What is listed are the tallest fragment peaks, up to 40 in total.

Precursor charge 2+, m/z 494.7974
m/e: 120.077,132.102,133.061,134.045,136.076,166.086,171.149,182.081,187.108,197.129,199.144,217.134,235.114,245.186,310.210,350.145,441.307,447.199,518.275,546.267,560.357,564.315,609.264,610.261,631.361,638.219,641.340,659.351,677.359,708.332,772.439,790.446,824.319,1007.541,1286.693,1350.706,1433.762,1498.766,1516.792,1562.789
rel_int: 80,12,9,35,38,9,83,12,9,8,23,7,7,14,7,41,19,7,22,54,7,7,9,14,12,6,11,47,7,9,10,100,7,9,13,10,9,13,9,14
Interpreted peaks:
132.102  y1
171.149  a2
199.144  b2
245.186  y2
310.210  int(PVL)
350.145  int(PDH)
441.307  y4
447.199  int(PDHP)
546.267  int(PDHPV)
659.351  int(PDHPVL)
772.439  y7-H2O
790.446  y7
Best match: VVPDHPVLL
Posterior probability: 95%
Also possible: none close
Modified residues: none
Molecular formula: C47H77N11O12
Precursor error: +5.0 ppm
Intensity explained: 51%
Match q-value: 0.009
Taxon: Homo sapiens
Measured neutral mass: 987.580 Da

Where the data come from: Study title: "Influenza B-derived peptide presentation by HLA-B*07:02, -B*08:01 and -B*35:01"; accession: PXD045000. The sample is from Homo sapiens. The sample: strain: C1R.B*35:01; material: B-lymphoblastoid cells; genotype: transfected with HLA-B*35:01; treatment: uninfected; extract: HLA class I peptides immunopurified with W6/32 antibody; fraction: pool 2. These peptides were analyzed without prior protease digestion. The instrument was Q Exactive.